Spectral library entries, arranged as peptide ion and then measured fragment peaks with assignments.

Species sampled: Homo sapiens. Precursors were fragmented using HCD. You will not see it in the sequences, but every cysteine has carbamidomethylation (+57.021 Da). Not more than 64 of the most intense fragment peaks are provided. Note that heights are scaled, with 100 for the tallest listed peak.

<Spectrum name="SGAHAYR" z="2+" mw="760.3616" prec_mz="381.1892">
<mz>110.07 110.08 116.07 117.07 129.10 136.08 136.09 145.06 157.11 158.09 159.82 163.08 171.08 172.01 175.12 180.08 181.11 192.08 198.09 209.10 211.09 216.10 226.96 232.14 235.11 243.55 248.11 266.13 273.64 280.14 291.08 291.64 299.14 305.99 309.16 320.16 325.16 328.72 337.67 338.18 353.16 354.66 355.66 363.67 369.20 372.19 374.18 390.18 392.19 409.22 424.20 484.23 529.26 546.28 587.26 600.29 617.32 674.34 767.53</mz>
<rel>30 2 1 7 2 2 1 23 1 2 1 1 4 1 21 2 3 3 3 14 1 3 1 1 1 1 1 2 100 2 2 3 2 2 27 3 10 1 32 60 8 8 2 1 3 9 1 2 2 83 7 3 2 45 2 2 14 4 2</rel>
<ann>"H immonium" "" "" "a_2" "" "Y immonium" "" "b_2" "y_1-H2O" "y_1-NH3" "" "" "" "" "y_1" "" "AH-CO internal" "" "b_3-H2O" "AH internal" "" "b_3" "" "" "" "" "" "GAH internal" "y_4 2+" "" "" "" "" "" "y_5 2+" "" "a_4" "" "y_6 2+" "y_2" "b_4" "" "" "" "" "parent-H2O 2+" "" "" "y_3-NH3" "y_3" "b_5" "" "y_4-NH3" "y_4" "b_6" "y_5-NH3" "y_5" "y_6" ""</ann>
</Spectrum>
Confidence in the match: 0.99

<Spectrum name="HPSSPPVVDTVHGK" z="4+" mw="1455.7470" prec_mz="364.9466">
<mz>110.07 129.10 130.09 141.10 147.11 167.08 169.10 169.13 171.10 171.15 186.12 187.11 195.09 197.13 199.15 204.14 209.14 213.10 215.10 221.61 230.15 235.12 237.14 239.63 244.15 244.62 248.16 253.62 254.11 272.13 274.13 286.13 298.14 304.14 316.15 322.15 323.19 330.69 332.21 338.18 341.20 343.15 350.22 355.15 361.16 363.18 373.16 378.21 381.19 391.17 409.19 440.26 453.21 476.28 488.22 492.29 506.24 541.31 552.28 563.33 638.33 656.34 755.41 854.48</mz>
<rel>93 18 10 8 11 5 13 75 4 29 5 10 20 34 6 23 7 10 9 6 9 84 13 55 6 7 4 18 13 6 21 16 6 15 4 6 10 26 7 7 62 6 4 9 9 5 29 11 5 66 100 10 10 6 6 4 10 23 7 11 8 45 36 9</rel>
<ann>"H immonium" "y_1-H2O" "y_1-NH3" "" "y_1" "" "" "PV-CO internal" "y_3 2+" "VV-CO internal" "y_2-H2O" "y_2-NH3" "HG internal" "PV internal" "VV internal" "y_2" "VH-CO internal" "" "VD internal" "" "" "b_2" "VH internal" "" "" "b_5-H2O 2+" "" "b_5 2+" "PSS-H2O internal" "PSS internal" "" "" "VDT-H2O internal" "b_3-H2O" "VDT internal" "b_3" "y_3-H2O" "" "" "TVH internal" "y_3" "" "" "" "" "" "" "y_7 2+" "a_4" "b_4-H2O" "b_4" "y_4" "DTVH internal" "" "b_5-H2O" "" "b_5" "y_5" "" "" "y_6-H2O" "y_6" "y_7" "y_8"</ann>
</Spectrum>
Confidence in the match: 0.99

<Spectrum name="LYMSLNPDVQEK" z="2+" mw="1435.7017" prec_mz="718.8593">
<mz>117.56 118.28 120.08 129.10 132.08 136.07 136.08 147.11 173.89 175.12 189.64 226.08 228.13 233.55 242.15 243.11 245.06 249.16 276.15 277.15 283.14 311.14 314.15 319.03 333.28 338.18 343.22 383.18 386.21 387.19 404.22 408.20 459.26 489.27 495.23 503.29 587.96 590.20 685.36 715.36 722.35 829.40 853.40 942.49 943.48 1029.52 1160.57</mz>
<rel>3 3 7 5 4 3 55 4 4 4 4 5 5 5 5 11 4 77 6 67 21 6 6 5 5 12 4 5 6 5 7 5 8 5 8 8 6 5 6 100 8 47 7 9 8 35 44</rel>
<ann>"" "" "" "y_1-H2O" "" "" "Y immonium" "y_1" "" "" "" "" "LN internal" "" "" "" "" "a_2" "y_2" "b_2" "" "" "" "" "" "" "" "" "y_3-H2O" "y_3-NH3" "y_3" "b_3" "" "" "b_4" "y_4" "" "" "" "y_6" "b_6" "y_7" "" "y_8" "" "y_9" "y_10"</ann>
</Spectrum>
Confidence in the match: 0.99

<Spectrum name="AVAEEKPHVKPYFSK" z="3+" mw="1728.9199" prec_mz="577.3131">
<mz>110.07 120.08 129.10 130.09 136.07 143.12 147.11 171.11 173.06 173.09 175.05 178.84 201.09 212.10 233.75 234.14 237.00 240.13 242.15 258.14 301.18 306.67 314.15 381.21 434.26 450.64 459.74 482.74 483.23 491.74 520.61 545.77 547.86 551.80 553.63 553.97 569.31 615.85 641.33 645.50 680.38 735.89 744.90 753.37 769.41 771.40 771.91 780.41 791.40 815.91 821.45 829.94 830.46 869.49 885.43 892.25 919.50 982.48 1005.54 1082.34 1102.60 1103.61 1175.04 1326.63</mz>
<rel>3 5 30 7 3 92 11 42 3 3 3 3 9 6 3 10 3 10 5 5 3 3 3 4 3 3 22 6 9 92 12 5 3 9 8 10 4 9 15 3 16 4 20 6 6 13 3 100 5 9 4 5 3 3 8 3 6 6 3 3 21 13 5 4</rel>
<ann>"H immonium" "F immonium" "y_1-H2O" "y_1-NH3" "Y immonium" "a_2" "y_1" "b_2" "" "AE-CO internal" "" "" "AE internal" "" "" "y_2" "" "EK-H2O internal" "b_3" "EK internal" "" "" "" "y_3" "" "" "" "" "" "" "y_13 3+" "" "" "y_9 2+" "y_14 3+" "y_14 3+ isotope" "" "y_10 2+" "y_5" "" "y_11 2+" "y_12-H2O 2+" "y_12 2+" "" "y_6" "y_13-H2O 2+" "y_13-NH3 2+" "y_13 2+" "" "" "y_14-NH3 2+" "y_14 2+" "" "" "" "" "" "" "y_8" "" "y_9" "" "" ""</ann>
</Spectrum>
Confidence in the match: 0.99

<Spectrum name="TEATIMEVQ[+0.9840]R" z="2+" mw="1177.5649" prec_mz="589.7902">
<mz>110.07 119.69 120.08 129.10 130.09 136.08 140.07 147.11 159.08 168.07 169.10 170.04 173.09 174.97 175.12 185.09 187.07 197.13 203.10 213.09 227.14 229.12 231.10 233.17 237.14 284.12 284.16 288.21 302.13 304.16 342.17 363.14 385.17 388.60 403.18 403.23 418.72 425.26 470.26 476.23 480.25 498.26 532.28 550.28 553.32 556.94 572.29 581.23 642.35 663.31 670.35 703.40 776.40 796.72 836.44 877.45 919.30 930.47 948.48 951.47 1141.52</mz>
<rel>3 2 4 13 3 3 17 4 3 14 4 4 6 3 23 6 3 3 75 4 18 37 100 3 6 15 3 3 29 3 5 6 25 3 7 16 22 5 4 14 5 8 25 5 17 3 25 5 4 93 16 6 60 4 62 51 5 6 84 13 5</rel>
<ann>"" "" "" "" "" "" "" "" "" "" "" "" "AT internal" "" "y_1" "" "" "" "a_2" "b_2-H2O" "" "EV internal" "b_2" "" "" "b_3-H2O" "" "" "b_3" "y_2" "" "" "b_4-H2O" "" "b_4" "y_3" "" "" "" "" "" "b_5-H2O" "y_4" "" "" "" "" "" "" "y_5" "" "" "y_6" "" "" "y_7" "" "y_8-H2O" "y_8" "" ""</ann>
</Spectrum>
Confidence in the match: 0.99